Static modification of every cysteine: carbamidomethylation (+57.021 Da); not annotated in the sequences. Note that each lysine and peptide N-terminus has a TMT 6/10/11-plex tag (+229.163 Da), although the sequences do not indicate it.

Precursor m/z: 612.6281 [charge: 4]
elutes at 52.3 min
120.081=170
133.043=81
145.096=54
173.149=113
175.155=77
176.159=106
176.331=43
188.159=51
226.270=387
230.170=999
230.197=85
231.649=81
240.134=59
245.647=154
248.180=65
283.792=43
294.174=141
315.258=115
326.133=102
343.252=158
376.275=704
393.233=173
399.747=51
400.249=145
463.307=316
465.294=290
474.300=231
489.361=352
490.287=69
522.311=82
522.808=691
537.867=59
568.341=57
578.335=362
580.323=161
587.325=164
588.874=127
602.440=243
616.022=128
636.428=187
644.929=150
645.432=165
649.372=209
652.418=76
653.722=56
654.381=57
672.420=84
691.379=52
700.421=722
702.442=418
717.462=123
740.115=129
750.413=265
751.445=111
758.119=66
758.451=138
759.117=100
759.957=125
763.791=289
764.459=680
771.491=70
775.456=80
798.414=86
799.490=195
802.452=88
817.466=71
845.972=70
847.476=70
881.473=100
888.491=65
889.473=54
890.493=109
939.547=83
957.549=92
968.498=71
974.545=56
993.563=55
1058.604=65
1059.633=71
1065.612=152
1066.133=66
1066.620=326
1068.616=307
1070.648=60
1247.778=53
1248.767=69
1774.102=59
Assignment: LNKDN(+0.98)DTLKDLLK (prob. 99%)
Modified residues: deamidation on N5
Formula: C98[13C]16H195N21[15N]4O32
Share of listed intensity explained: 37%
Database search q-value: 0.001
Protein match: Golgi reassembly-stacking protein 2 (GORASP2, Q9H8Y8)
Residues: 48-60
Species: Homo sapiens
Neutral mass: 2446.483 Da
Residues whose order the peaks leave open: N2-K3, T7-L8
Peak assignments: 230.170 is cleaved tag, 376.275 is y1, 522.808 is b5++, 702.442 is y8++, 489.361 is y2, 465.294 is b4++, 602.440 is y3, 636.428 is y7-NH3++, 645.432 is y7++ iso1, 580.323 is b6++, 343.252 is b1, 644.929 is y7++, 616.022 is b10+++, 759.957 is y9++, 717.462 is y4, 315.258 is a1, 751.445 is y9-NH3++, 817.466 is y10++, 537.867 is y5++, 653.722 is b11+++

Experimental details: Sample organism: Homo sapiens. Sample conditions: strain: SaOS-2; material: osteosarcoma cells; tmt mix: MST4 overexpression and empty vector control, three replicates each. Cleavage enzyme: trypsin. Recorded with HCD fragmentation (instrument: Orbitrap Fusion).